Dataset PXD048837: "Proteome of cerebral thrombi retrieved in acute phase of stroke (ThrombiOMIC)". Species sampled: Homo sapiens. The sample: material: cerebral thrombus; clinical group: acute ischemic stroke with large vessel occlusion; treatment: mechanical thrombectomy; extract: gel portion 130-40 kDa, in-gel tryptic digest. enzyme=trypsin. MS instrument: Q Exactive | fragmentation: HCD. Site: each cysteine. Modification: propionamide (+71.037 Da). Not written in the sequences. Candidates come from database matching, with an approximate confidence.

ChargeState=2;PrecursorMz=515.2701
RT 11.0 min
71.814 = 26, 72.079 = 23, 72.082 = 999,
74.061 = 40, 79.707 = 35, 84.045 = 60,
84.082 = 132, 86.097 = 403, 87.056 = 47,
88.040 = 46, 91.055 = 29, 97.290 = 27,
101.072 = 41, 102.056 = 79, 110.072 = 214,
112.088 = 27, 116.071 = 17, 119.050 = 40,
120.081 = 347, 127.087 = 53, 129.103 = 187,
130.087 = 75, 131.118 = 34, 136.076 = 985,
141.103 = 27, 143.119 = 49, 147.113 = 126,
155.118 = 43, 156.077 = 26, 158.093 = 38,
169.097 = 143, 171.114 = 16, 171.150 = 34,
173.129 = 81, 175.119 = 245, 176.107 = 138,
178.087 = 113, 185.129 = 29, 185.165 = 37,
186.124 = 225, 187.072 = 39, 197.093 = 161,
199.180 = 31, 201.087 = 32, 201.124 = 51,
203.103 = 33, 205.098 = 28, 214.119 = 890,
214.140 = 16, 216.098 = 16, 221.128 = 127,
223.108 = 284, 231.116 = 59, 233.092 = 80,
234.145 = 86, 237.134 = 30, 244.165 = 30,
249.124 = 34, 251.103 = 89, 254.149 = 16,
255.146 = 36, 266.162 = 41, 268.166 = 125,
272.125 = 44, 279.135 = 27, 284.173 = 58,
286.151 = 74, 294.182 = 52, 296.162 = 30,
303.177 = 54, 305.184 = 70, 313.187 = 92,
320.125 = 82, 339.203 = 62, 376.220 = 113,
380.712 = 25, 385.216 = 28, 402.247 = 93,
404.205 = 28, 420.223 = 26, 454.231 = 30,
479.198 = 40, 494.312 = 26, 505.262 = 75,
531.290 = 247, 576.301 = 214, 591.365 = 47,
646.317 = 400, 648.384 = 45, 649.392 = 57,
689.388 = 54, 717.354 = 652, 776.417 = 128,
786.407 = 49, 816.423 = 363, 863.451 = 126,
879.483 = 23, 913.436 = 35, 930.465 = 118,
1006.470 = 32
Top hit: VNVADEVQR - confident
PTMs: none
Theoretical neutral mass: 1028.5251 Da
Matched intensity: 45%
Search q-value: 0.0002
Measured neutral mass: 1028.526 Da
Residues whose order the peaks leave open: none
Matched peaks:
m/z 72.08: immonium V
m/z 214.12: b2
m/z 717.35: y6
m/z 646.32: y5
m/z 816.42: y7
m/z 531.29: y4
m/z 175.12: y1
m/z 186.12: a2
m/z 197.09: b2-NH3
m/z 930.47: y8
m/z 402.25: y3
m/z 313.19: b3
m/z 102.06: immonium E
m/z 286.15: y2-NH3
m/z 84.05: immonium E-H2O
m/z 303.18: y2
m/z 143.12: internal-VA-CO
m/z 87.06: immonium N
m/z 88.04: immonium D
m/z 101.07: immonium Q
m/z 187.07: internal-AD
m/z 158.09: y1-NH3
m/z 913.44: y8-NH3
m/z 296.16: b3-NH3
m/z 385.22: y3-NH3
m/z 112.09: immonium R-NH3
m/z 171.11: internal-VA
Probably mixed in: YSSLAEAASK/2 at m/z 513.76, with y1 147.11, y2 234.15, b2 251.10, y3 305.18, y4 376.22, y5 505.26, y6 576.30, y7 689.39, y8 776.42, y9 863.45